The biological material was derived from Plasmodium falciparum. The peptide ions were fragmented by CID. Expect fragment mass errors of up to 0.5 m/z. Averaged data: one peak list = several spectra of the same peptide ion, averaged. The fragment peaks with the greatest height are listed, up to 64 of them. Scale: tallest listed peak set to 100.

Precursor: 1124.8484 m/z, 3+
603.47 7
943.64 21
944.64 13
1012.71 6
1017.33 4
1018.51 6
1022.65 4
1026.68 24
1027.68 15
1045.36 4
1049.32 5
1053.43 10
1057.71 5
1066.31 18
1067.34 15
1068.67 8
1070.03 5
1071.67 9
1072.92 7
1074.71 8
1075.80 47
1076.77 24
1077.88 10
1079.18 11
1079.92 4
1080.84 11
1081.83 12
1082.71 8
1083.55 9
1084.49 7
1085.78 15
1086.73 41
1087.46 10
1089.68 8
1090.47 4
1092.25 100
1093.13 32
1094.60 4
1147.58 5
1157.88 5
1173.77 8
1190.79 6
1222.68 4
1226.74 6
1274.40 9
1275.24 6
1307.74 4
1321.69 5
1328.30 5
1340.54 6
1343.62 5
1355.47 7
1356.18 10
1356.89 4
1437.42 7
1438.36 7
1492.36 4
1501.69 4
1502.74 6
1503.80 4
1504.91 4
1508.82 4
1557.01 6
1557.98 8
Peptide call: NKQEYYSNVPQIYEIYDTT(+79.97)PKDEGELR (moderate) or NKQEYYSNVPQIYEIYDT(+79.97)TPKDEGELR (very low) or NKQEYYSNVPQIYEIY(+79.97)DTTPKDEGELR (very low)
Too few site-determining ions to place the modification firmly.
Fragment matches for the first candidate: y8 at 943.64; y8 13C at 944.64; y17-H3PO4^2 or y9-H3PO4 at 1026.68; b17^2 at 1074.71; y17^2 at 1075.80; y26^3 at 1086.73; prec-H3PO4^3 at 1092.25; y19^2 at 1173.77; y21^2 at 1274.40; b21^2 at 1328.30; y11 at 1340.54; y23^2 at 1437.42; y24^2 at 1501.69